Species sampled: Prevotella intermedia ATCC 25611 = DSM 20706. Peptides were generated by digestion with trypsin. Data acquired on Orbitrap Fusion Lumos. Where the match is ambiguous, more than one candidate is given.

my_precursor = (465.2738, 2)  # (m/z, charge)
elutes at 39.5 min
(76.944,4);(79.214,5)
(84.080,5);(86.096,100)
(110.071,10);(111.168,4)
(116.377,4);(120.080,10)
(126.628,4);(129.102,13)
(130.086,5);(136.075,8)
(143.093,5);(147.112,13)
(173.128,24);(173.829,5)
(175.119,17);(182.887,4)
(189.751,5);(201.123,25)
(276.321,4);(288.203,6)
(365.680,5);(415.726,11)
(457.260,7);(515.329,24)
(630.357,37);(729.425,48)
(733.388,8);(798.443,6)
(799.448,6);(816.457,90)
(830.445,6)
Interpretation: ISVDNILR, probability 0.99
Formula: C40H72N12O13
Monoisotopic mass: 928.5342 Da
Intensity explained: 71%
Stretches of unproven order: N5-I6
Interpreted peaks:
(76.944,4) [?];(79.214,5) [?]
(84.080,5) [?];(86.096,100) [imm L/I]
(110.071,10) [?];(111.168,4) [?]
(116.377,4) [?];(120.080,10) [?]
(126.628,4) [?];(129.102,13) [?]
(130.086,5) [?];(136.075,8) [?]
(143.093,5) [?];(147.112,13) [?]
(173.128,24) [a2];(173.829,5) [?]
(175.119,17) [y1];(182.887,4) [?]
(189.751,5) [?];(201.123,25) [b2]
(276.321,4) [?];(288.203,6) [y2]
(365.680,5) [?];(415.726,11) [?]
(457.260,7) [?];(515.329,24) [y4]
(630.357,37) [y5];(729.425,48) [y6]
(733.388,8) [?];(798.443,6) [y7-H2O]
(799.448,6) [?];(816.457,90) [y7]
(830.445,6) [?]